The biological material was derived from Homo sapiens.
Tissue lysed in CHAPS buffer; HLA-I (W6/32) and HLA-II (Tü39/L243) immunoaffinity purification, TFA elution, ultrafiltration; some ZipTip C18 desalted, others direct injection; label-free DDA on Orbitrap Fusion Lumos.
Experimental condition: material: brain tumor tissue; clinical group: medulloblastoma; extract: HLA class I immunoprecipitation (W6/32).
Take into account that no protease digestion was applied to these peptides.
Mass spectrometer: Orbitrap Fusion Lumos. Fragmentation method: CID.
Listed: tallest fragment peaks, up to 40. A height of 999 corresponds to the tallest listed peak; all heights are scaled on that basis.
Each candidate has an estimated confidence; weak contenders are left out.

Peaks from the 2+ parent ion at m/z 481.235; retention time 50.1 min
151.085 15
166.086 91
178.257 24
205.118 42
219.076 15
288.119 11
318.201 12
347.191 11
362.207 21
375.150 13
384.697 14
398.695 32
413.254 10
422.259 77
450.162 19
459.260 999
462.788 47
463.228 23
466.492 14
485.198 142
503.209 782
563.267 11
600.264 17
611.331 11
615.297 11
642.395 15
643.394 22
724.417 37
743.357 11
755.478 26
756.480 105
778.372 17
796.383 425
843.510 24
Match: TADSQPPVF
Certainty: near certain
Other possibilities: none found
Monoisotopic mass: 960.4553 Da
Bonds covered: 5 of 8
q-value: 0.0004
Species: Homo sapiens
Measured neutral mass: 960.455 Da
Interpreted peaks: y1 = 166.086 | y3 = 362.207 | y4 = 459.260 | b3 = 288.119 | b4 = 375.150 | b5 = 503.209 | b6 = 600.264 | b8 = 796.383 | b5-H2O = 485.198 | b8-H2O = 778.372